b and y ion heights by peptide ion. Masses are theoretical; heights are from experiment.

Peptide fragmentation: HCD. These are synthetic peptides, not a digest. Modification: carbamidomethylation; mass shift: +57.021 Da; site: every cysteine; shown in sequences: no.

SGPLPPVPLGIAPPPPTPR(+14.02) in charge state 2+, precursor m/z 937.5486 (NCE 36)
1226.7256 100 "y12"
760.4534 96 "y15++"
775.4461 55 "y7"
242.1135 25 "b3"
846.4832 25 "y8"
1519.8995 25 "y15"
1422.8468 20 "y14"
648.3715 15 "b7"
1016.5887 14 "y10"
678.3933 9 "y6"
959.5673 6 "y9"
1325.7939 6 "y13"
1129.6729 5 "y11"
613.8664 4 "y12++"
286.1874 3 "y2"
355.1976 3 "b4"
581.3406 3 "y5"
189.1346 2 "y1"

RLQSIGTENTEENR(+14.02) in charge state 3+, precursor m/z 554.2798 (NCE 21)
561.2627 100 "y4"
550.7884 95 "b10++"
776.3533 82 "y6"
598.3671 66 "b5"
432.2201 62 "y3"
662.3104 58 "y5"
885.4789 52 "b8"
756.4363 43 "b7"
655.3886 37 "b6"
388.6803 31 "y6++"
485.2831 27 "b4"
331.6588 21 "y5++"
378.7218 19 "b7++"
999.5218 18 "b9"
398.2510 17 "b3"
303.1775 14 "y2"
443.2431 14 "b8++"
500.2645 14 "b9++"
905.3959 14 "y7"
1063.4651 13 "y9"
532.2361 12 "y9++"
503.7254 10 "y8++"
453.2016 9 "y7++"
328.1979 8 "b6++"
299.6872 6 "b5++"
615.3097 6 "b11++"
679.8309 4 "b12++"
281.1350 3 "y4++"
632.2942 3 "y11++"
270.1924 2 "b2"
588.7782 2 "y10++"
1100.5695 2 "b10"
1006.4436 1 "y8"

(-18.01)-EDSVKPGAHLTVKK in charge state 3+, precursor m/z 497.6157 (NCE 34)
475.7927 100 "y9++"
452.2196 93 "b9++"
147.1128 82 "y1"
475.3239 49 "y4"
588.4079 46 "y5"
766.3730 40 "b8"
275.2078 38 "y2"
559.2855 38 "b11++"
539.8402 37 "y10++"
363.2371 24 "y6++"
508.7616 23 "b10++"
903.4319 15 "b9"
374.2762 12 "y3"
950.5782 12 "y9"
314.0983 11 "b3"
413.1667 9 "b4"
427.2664 9 "y8++"
672.8671 9 "b13++"
227.0663 7 "b2"
608.8196 7 "b12++"
695.3359 6 "b7"
725.4669 6 "y6"
541.2617 5 "b5"
853.5254 5 "y8"
1016.5160 4 "b10"
1216.6321 4 "b12"
398.7556 3 "y7++"
1117.5636 3 "b11"
294.7076 2 "y5++"
632.8904 2 "y12++"
638.3144 2 "b6"
796.5040 2 "y7"

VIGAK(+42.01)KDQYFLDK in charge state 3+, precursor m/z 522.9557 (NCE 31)
677.8537 100 "y11++"
613.8244 16 "y9++"
734.3958 16 "y12++"
928.4411 14 "y7"
1056.5360 13 "y8"
262.1397 12 "y2"
213.1598 8 "b2"
375.2238 7 "y3"
147.1128 6 "y1"
522.2922 6 "y4"
649.3430 6 "y10++"
813.4141 4 "y6"
685.3555 3 "y5"
528.7717 2 "y8++"
1226.6416 2 "y9"
270.1812 1 "b3"

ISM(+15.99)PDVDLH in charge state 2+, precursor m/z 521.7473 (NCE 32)
695.3359 100 "y6"
156.0768 51 "y1"
269.1608 38 "y2"
384.1878 16 "y3"
483.2562 15 "y4"
201.1234 13 "b2"
348.1716 13 "y6++"
421.6893 10 "y7++"
598.2831 9 "y5"
929.4033 9 "y8"
842.3713 6 "y7"
659.3069 2 "b6"
774.3339 2 "b7"

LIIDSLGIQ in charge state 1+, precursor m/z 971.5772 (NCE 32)
227.1754 100 "b2"
147.0764 61 "y1"
542.3184 61 "b5"
712.4240 54 "b7"
260.1605 27 "y2"
340.2595 26 "b3"
455.2864 26 "b4"
430.2660 22 "y4"
317.1819 14 "y3"
655.4025 7 "b6"
517.2980 6 "y5"
825.5081 5 "b8"

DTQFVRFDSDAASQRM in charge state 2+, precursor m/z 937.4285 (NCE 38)
663.3243 100 "y6"
1211.5327 63 "b10"
865.3832 57 "y8"
879.9150 48 "y15++"
1009.4738 46 "b8"
345.1405 38 "b3"
1127.4786 27 "y10"
492.2089 24 "b4"
862.9030 20 "b15++"
1096.5059 20 "b9"
217.0819 17 "b2"
1282.5698 16 "b11"
1353.6069 16 "b12"
747.3784 14 "b6"
980.4102 13 "y9"
306.1594 10 "y2"
894.4468 10 "b7"
592.2872 9 "y5"
521.2501 8 "y4"
778.3512 6 "y7"

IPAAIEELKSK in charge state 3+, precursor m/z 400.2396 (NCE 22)
543.3137 100 "y10++"
494.7873 22 "y9++"
459.2687 6 "y8++"
733.4091 5 "y6"
211.1441 3 "b2"
238.1656 3 "y4++"
353.2183 3 "b4"
423.7502 3 "y7++"
917.5302 3 "y8"
234.1448 2 "y2"
362.2398 2 "y3"
475.3239 2 "y4"
604.3665 2 "y5"
846.4931 2 "y7"
466.3024 1 "b5"
724.3876 1 "b7"

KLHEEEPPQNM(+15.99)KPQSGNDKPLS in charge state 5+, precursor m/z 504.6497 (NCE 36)
432.2165 100 "b7++"
383.6901 33 "b6++"
106.0499 26 "y1"
480.7429 21 "b8++"
316.1867 20 "y3"
766.3730 19 "b6"
544.7722 8 "b9++"
379.2452 7 "b3"
559.3086 7 "y5"
673.3515 7 "y6"
444.2816 6 "y4"
319.1689 5 "b5++"
637.3304 5 "b5"
716.3484 5 "y13++"
863.4258 5 "b7"
110.0706 4 "imm. H"
409.2061 4 "y8++"
1042.5164 4 "y10"
508.2878 3 "b4"
585.8093 3 "y11++"
730.3730 3 "y7"
219.1339 2 "y2"
242.1863 2 "b2"
521.7618 2 "y10++"
597.2894 2 "b15+++"
601.7936 2 "b10++"
659.3270 2 "y12++"
675.3113 2 "b11++"
817.4050 2 "y8"
254.6475 1 "b4++"
616.2966 1 "b16+++"
671.3178 1 "y18+++"

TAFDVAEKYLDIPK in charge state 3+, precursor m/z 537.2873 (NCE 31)
719.3848 100 "y12++"
244.1656 78 "y2"
173.0921 47 "b2"
754.9034 28 "y13++"
588.3372 27 "y10++"
645.8506 27 "y11++"
357.2496 21 "y3"
538.8030 14 "y9++"
147.1128 12 "y1"
748.4240 12 "y6"
1076.5986 9 "y9"
876.5189 8 "y7"
585.3607 7 "y5"
472.2766 6 "y4"
1005.5615 6 "y8"
503.2844 4 "y8++"
435.1874 2 "b4"
438.7631 2 "y7++"
534.2559 2 "b5"
1175.6670 2 "y10"
320.1605 1 "b3"

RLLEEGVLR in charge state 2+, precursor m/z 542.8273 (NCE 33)
175.1190 100 "y1"
797.4516 77 "b7"
928.5462 57 "y8"
910.5356 55 "b8"
698.3832 45 "b6"
444.2929 43 "y4"
815.4622 42 "y7"
573.3355 40 "y5"
641.3617 31 "b5"
512.3191 27 "b4"
702.3781 16 "y6"
288.2030 5 "y2"
349.6952 5 "b6++"
270.1924 3 "b2"
383.2765 3 "b3"
321.1845 2 "b5++"
387.2714 2 "y3"